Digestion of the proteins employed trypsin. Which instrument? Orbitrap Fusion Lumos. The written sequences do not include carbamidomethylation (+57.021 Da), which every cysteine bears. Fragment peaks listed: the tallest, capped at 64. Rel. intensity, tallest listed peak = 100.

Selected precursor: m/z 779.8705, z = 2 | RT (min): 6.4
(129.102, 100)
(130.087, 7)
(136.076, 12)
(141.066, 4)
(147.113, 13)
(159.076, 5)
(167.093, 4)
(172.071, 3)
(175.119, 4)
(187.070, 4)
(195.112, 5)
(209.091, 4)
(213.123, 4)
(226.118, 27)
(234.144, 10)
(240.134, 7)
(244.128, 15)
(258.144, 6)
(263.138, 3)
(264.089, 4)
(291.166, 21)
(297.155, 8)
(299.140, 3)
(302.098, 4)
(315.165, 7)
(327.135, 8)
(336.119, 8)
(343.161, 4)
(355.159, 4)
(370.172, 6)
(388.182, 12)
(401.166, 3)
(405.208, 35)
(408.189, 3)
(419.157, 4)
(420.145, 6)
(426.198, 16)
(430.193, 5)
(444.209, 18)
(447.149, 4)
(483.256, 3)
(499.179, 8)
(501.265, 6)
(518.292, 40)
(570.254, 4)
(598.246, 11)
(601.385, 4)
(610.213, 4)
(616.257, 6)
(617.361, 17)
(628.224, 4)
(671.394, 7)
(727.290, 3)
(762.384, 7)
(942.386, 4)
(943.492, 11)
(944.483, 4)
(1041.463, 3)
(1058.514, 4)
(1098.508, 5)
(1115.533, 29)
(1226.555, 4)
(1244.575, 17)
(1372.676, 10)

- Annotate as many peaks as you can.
  147.11 (y1), 234.14 (y2), 291.17 (y3), 405.21 (y4), 518.29 (y5), 617.36 (y6), 943.49 (y8), 1058.51 (y9), 1115.53 (y10), 1244.58 (y11), 1372.68 (y12), 187.07 (b2), 315.17 (b3), 444.21 (b4), 616.26 (b6), 942.39 (b8), 129.10 (y1-H2O), 130.09 (y1-NH3), 388.18 (y4-NH3), 501.27 (y5-NH3), 1098.51 (y10-NH3), 1226.56 (y11-H2O), 297.16 (b3-H2O), 426.20 (b4-H2O), 598.25 (b6-H2O), 159.08 (a2), 172.07 (NG internal), 240.13 (KE-H2O internal), 244.13 (DK internal), 258.14 (KE internal), 263.14 (YV internal), 299.14 (YY-CO internal), 302.10 (EGD internal), 327.14 (YY internal), 336.12 (GDY internal), 430.19 (DKEG internal), 499.18 (GDYY internal), 136.08 (Y immonium)

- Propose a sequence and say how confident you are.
  ADKEGDYYVLNGSK
Reliability: 99%
Other contenders: none

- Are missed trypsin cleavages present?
  1 left uncut: after K3.